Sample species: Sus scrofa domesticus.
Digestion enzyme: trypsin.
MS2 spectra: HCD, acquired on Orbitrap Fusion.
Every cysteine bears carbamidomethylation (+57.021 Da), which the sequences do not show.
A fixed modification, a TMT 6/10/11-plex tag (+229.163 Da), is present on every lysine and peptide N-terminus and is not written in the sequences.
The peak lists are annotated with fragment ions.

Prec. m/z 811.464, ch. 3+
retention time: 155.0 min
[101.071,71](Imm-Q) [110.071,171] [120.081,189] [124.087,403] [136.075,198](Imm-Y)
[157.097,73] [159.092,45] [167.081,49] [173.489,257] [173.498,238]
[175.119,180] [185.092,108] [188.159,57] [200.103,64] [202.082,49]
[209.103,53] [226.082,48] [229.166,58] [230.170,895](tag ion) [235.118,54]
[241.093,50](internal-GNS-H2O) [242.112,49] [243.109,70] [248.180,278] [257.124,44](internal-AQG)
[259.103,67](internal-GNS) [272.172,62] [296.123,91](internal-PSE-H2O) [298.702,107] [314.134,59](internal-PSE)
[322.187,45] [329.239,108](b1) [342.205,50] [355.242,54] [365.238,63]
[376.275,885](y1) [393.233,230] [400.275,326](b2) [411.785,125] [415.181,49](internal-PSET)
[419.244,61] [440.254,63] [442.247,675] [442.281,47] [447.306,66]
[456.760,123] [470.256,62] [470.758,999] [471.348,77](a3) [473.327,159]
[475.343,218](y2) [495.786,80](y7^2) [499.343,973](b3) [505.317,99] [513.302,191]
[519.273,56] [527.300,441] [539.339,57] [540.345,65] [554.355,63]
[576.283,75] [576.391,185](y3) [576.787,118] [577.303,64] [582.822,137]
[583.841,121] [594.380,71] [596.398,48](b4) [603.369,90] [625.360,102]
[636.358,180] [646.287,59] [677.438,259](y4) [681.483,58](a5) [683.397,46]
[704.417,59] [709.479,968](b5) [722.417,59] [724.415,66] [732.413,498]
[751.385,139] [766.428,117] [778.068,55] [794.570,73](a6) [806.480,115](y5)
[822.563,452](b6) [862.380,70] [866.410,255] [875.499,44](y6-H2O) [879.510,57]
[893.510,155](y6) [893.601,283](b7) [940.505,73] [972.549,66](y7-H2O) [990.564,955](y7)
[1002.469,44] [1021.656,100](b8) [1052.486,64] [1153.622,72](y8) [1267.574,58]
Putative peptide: VAVPLIAQGNSYPSETTVK (confidence 99%)
Calculated monoisotopic mass: 2431.3728 Da | Cleavages seen: 16 of 18 | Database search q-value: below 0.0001 | Neutral mass: 2431.370 Da | Order not fixed by the main ion series: G9-S11